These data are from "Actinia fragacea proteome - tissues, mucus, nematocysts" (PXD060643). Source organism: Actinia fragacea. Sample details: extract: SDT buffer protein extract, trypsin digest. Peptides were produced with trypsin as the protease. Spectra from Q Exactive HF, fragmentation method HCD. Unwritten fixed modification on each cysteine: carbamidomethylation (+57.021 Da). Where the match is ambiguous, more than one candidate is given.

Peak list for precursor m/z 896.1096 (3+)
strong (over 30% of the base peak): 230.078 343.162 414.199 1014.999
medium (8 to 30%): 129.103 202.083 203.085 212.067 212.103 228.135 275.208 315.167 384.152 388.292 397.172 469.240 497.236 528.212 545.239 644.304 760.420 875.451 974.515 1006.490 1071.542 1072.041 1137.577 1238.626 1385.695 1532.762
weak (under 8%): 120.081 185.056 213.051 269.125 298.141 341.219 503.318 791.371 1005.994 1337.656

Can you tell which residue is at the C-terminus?
That is lysine (K).

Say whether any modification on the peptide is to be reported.
None to report.

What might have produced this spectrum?
DNIAMLPNGDLFFTYVDQEDIKK, probability 0.99

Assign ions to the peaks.
imm F = 120.08, y1-H2O+ = 129.10, a2+ = 202.08, int AM = 203.09, b2-H2O+ = 212.07, int PN = 212.10, b2-NH3+ = 213.05, int NI = 228.14, b2+ = 230.08, int PNG = 269.13, y2+ = 275.21, a3+ = 315.17, b3+ = 343.16, int PNGD = 384.15, y3+ = 388.29, b4-NH3+ = 397.17, b4+ = 414.20, int PNGDL = 497.24, y4+ = 503.32, b5-NH3+ = 528.21, b5+ = 545.24, int PNGDLF = 644.30, y6+ = 760.42, y7+ = 875.45, y8+ = 974.52, y17-H2O++ = 1005.99, y17-NH3++ = 1006.49, y17++ = 1015.00, y18++ = 1071.54, y18++ 13C = 1072.04, y9+ = 1137.58, y10+ = 1238.63, y11+ = 1385.70, y12+ = 1532.76